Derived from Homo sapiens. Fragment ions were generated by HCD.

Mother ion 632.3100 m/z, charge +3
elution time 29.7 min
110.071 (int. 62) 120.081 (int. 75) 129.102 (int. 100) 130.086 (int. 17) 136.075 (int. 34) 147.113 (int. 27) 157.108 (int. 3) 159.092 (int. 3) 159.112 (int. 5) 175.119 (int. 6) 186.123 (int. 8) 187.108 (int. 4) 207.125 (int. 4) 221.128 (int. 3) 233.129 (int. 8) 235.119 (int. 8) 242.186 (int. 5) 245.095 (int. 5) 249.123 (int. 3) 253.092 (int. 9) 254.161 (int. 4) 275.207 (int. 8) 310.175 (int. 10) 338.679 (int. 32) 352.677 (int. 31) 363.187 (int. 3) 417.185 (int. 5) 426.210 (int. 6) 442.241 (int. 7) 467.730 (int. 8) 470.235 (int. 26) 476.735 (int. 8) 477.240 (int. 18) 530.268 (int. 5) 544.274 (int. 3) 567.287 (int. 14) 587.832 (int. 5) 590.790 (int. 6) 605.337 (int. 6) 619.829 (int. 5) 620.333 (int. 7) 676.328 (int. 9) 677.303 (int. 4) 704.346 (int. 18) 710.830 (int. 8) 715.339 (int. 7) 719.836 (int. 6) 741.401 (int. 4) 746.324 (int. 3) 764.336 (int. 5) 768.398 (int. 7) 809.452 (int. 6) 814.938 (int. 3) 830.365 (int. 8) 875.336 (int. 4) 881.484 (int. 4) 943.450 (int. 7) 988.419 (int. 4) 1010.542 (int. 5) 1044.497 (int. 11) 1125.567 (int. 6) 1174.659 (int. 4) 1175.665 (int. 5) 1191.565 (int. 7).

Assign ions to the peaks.
147.113 = y1 +K; 310.175 = y2 +Y; 544.274 = y4 +SF; 715.339 = y6 +GN; 830.365 = y7 +D; 943.450 = y8 +L; 1044.497 = y9 +T; 1191.565 = y10 +F; 254.161 = b2 +RP; 470.235 = b4 +SE; 567.287 = b5 +P; 704.346 = b6 +H; 352.677 = b6²⁺; 426.210 = b7²⁺ +F; 476.735 = b8²⁺ +T; 590.790 = b10²⁺ +LD; 676.328 = b12²⁺ +GN; 719.836 = b13²⁺ +S; 129.102 = y1-H2O; 130.086 = y1-NH3; 467.730 = b8-H2O²⁺; 710.830 = b13-H2O²⁺; 442.241 = a4; 207.125 = int. PH-CO; 221.128 = int. FT-CO; 235.119 = int. PH; 249.123 = int. FT; 110.071 = H immonium; 120.081 = F immonium; 136.075 = Y immonium

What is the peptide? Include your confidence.
RPSEPHFTLDGNSFYK (very high)

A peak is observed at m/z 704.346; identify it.
m/z 704.346 is b6: the first 6 residues (RPSEPH), charge 1+.